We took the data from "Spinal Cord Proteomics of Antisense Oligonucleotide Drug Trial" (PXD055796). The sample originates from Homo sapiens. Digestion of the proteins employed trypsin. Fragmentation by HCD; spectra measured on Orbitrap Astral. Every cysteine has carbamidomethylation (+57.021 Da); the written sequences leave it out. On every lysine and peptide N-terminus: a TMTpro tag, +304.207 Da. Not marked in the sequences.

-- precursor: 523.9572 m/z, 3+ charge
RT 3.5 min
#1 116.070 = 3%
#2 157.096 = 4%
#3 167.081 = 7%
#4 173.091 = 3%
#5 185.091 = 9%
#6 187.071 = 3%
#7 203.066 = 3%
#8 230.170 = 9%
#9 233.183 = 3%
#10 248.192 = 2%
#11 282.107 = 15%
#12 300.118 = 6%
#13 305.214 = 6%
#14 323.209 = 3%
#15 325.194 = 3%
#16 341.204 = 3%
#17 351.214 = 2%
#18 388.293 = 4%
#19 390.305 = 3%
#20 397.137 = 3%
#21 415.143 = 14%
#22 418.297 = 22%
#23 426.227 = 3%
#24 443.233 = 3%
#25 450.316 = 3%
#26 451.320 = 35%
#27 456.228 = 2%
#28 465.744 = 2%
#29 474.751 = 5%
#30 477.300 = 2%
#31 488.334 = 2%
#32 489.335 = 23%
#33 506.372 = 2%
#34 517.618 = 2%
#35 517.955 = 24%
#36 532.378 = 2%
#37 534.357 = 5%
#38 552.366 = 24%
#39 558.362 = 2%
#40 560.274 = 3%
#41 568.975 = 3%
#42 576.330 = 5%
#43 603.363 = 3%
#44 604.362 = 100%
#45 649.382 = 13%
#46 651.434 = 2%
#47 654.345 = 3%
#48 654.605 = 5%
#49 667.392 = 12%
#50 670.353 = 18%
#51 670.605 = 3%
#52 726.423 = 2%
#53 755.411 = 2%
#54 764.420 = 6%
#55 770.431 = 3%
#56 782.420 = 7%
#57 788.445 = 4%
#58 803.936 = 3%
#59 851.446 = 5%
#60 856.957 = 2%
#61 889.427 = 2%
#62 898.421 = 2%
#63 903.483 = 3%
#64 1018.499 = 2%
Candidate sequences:
1. LADPSDDTK - 0.99
Modifications: only the fixed ones
Formula: C55[13C]14H114N12[15N]4O24
Intensity explained: 74%
Bond coverage: 7 of 8
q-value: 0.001
Stretches of unproven order: P4-S5
Fragment annotation: 451.320 -> y1; 552.366 -> y2; 667.392 -> y3; 782.420 -> y4; 418.297 -> b1; 489.335 -> b2; 604.362 -> b3; 788.445 -> b5; 1018.499 -> b7; 534.357 -> y2-H2O; 649.382 -> y3-H2O; 325.194 -> y3-H2O^2; 851.446 -> y5-H2O; 426.227 -> y5-H2O^2; 474.751 -> y6-H2O^2; 770.431 -> b5-H2O; 390.305 -> a1; 517.955 -> prec-H2O^3; 157.096 -> internal PS-CO; 167.081 -> internal PS-H2O; 185.091 -> internal PS; 187.071 -> internal AD; 203.066 -> internal SD; 282.107 -> internal DPS-H2O; 300.118 -> internal DPS; 415.143 -> internal DPSD; 305.214 -> cleaved tag